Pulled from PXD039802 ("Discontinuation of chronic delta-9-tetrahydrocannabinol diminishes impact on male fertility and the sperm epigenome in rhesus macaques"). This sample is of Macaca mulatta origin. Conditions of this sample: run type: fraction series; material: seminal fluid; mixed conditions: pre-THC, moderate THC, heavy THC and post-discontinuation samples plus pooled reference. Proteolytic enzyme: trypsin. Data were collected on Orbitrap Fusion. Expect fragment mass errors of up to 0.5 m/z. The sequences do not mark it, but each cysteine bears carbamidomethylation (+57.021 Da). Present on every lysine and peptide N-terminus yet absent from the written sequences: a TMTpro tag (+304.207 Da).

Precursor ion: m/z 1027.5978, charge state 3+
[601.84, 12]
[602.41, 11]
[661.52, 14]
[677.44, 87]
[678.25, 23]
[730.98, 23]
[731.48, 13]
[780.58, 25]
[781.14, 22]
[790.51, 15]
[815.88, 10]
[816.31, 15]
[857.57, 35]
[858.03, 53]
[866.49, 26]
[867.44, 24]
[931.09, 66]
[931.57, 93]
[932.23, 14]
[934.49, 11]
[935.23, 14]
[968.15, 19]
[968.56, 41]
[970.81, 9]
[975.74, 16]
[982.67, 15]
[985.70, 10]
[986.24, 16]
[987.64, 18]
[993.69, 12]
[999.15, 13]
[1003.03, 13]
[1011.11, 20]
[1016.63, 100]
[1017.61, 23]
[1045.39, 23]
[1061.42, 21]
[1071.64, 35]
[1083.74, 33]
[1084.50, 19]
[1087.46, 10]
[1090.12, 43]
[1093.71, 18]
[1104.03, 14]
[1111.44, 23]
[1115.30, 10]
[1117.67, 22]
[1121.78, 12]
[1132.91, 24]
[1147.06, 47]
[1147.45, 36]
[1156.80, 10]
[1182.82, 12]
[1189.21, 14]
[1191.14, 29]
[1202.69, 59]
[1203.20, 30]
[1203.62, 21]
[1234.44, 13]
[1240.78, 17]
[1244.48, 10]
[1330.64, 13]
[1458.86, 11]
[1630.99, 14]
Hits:
- DKPMGPLLVATFWPELPEK	99%
PTMs: only the fixed ones
Monoisotopic mass: 3079.7602 Da
Error: +3.7 ppm
Measured neutral mass: 3079.772 Da
Residues the ladder does not order: D1-K2, P3-L8, P14-E15, P17-K19
Fragment assignments: y3 (677.44); y4 (790.51); y6 (1016.63); y7 (1202.69); y7(2+) (601.84); y17(2+) (1115.30); b8(2+) (730.98); b9(2+) (780.58); b10 (1630.99); b10(2+) (816.31); b11(2+) (866.49); b11-H2O(2+) (857.57); b12-H2O(2+) (931.09); y3 13C (678.25); y6 13C (1017.61)